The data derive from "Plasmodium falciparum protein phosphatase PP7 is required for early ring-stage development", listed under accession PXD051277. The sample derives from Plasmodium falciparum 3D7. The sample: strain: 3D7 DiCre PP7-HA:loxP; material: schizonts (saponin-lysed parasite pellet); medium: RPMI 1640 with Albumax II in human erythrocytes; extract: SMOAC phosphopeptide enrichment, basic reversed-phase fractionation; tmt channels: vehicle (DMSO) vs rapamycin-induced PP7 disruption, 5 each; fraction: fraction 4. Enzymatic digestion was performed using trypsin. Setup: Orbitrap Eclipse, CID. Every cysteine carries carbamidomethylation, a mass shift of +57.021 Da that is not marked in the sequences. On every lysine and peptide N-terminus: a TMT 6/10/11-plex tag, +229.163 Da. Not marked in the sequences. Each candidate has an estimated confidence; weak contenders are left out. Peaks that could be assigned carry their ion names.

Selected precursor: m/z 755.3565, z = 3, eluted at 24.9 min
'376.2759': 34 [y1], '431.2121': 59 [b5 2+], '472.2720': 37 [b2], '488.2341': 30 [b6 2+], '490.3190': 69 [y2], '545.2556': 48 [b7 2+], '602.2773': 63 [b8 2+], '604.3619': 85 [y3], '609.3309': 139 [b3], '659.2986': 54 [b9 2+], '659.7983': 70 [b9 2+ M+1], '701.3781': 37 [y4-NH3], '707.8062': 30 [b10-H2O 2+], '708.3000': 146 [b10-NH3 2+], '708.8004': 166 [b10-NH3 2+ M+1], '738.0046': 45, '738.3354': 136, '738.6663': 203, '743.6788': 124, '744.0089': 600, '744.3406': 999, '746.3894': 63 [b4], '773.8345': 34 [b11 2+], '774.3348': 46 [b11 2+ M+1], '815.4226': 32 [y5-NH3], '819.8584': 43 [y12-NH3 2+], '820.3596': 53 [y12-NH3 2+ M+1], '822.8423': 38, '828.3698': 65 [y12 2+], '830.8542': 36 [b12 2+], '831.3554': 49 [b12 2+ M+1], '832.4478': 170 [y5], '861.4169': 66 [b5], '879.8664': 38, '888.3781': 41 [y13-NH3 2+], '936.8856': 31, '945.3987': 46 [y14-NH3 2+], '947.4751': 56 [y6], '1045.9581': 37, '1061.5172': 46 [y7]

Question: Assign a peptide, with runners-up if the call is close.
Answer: QNHHDNNNNDNNNNK
Probability correct: 99%

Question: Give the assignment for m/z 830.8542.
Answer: The signal at m/z 830.8542 is annotated b12 2+: the first 12 residues (QNHHDNNNNDNN), charge 2+.

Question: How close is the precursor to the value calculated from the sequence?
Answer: From the calculated m/z, 755.3566, an error of -0.2 ppm follows.

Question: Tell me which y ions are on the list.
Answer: y1, y2, y3, y5, y6, y7 and y12.

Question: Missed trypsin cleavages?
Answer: Zero missed sites.